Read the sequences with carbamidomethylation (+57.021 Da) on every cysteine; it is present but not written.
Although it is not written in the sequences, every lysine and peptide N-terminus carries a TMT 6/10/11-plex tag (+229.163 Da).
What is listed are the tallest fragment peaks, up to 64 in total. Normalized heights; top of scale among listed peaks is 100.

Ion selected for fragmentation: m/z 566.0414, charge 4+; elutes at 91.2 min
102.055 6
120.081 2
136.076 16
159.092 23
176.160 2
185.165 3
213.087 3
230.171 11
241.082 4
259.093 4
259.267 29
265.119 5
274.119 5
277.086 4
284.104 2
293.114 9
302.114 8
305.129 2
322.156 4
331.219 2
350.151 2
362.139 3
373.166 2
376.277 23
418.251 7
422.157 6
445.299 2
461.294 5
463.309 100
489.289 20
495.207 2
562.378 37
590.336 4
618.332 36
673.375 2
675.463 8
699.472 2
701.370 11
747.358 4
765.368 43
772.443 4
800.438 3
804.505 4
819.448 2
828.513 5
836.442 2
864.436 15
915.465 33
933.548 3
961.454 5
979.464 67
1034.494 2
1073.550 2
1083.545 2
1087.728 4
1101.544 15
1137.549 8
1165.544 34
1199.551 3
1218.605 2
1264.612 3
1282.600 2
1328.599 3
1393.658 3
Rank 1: TSAEM[+15.9949]VDWYEELVSK
Match confidence: very high, 99%
Other possibilities: none found
Modified residues: oxidation on M5
Formula: C95[13C]8H159N19[15N]2O33S
Explained intensity: 89%
Bond coverage: 14 of 14
Protein's organism: Bacillus subtilis
Order not shown by the fragments: none
Ions assigned: y(1) +K (376.277) | y(2) +S (463.309) | y(3) +V (562.378) | y(4) +L (675.463) | y(5) +E (804.505) | y(6) +E (933.548) | b(1) +T (331.219) | b(2) +S (418.251) | b(3) +A (489.289) | b(4) +E (618.332) | b(5) +M[+15.9949] (765.368) | b(6) +V (864.436) | b(7) +D (979.464) | b(8) +W (1165.544) | b(9) +Y (1328.599) | y(2)-H2O (445.299) | b(5)-CH4SO (701.370) | b(5)-H2O (747.358) | b(6)-CH4SO (800.438) | b(7)-CH4SO (915.465) | b(7)-H2O (961.454) | b(8)-CH4SO (1101.544) | b(9)-CH4SO (1264.612) | b(10)-CH4SO (1393.658) | a(3) (461.294) | a(4) (590.336) | a(6) (836.442) | a(8) (1137.549) | int. EE-H2O (241.082) | int. EE (259.093) | int. YE-CO (265.119) | int. DW-CO (274.119) | int. EM[+15.9949] (277.086) | int. YE (293.114) | int. DW (302.114) | int. WY-CO (322.156) | int. WY (350.151) | int. M[+15.9949]VD (362.139) | int. YEE (422.157) | immonium E (102.055) | immonium Y (136.076) | immonium W (159.092) | whole tag (230.171)

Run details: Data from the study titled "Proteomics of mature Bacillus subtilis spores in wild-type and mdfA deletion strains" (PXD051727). The sample was prepared from Bacillus subtilis PY79. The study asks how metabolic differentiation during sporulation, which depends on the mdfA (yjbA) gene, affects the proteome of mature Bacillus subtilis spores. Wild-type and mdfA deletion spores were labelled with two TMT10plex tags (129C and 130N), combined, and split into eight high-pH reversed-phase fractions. The sample: strain: PY79; material: mature spores; extract: high pH reversed-phase peptide fraction; fraction: 3. Enzymatic digestion was performed using trypsin. Acquisition was done on Orbitrap Fusion.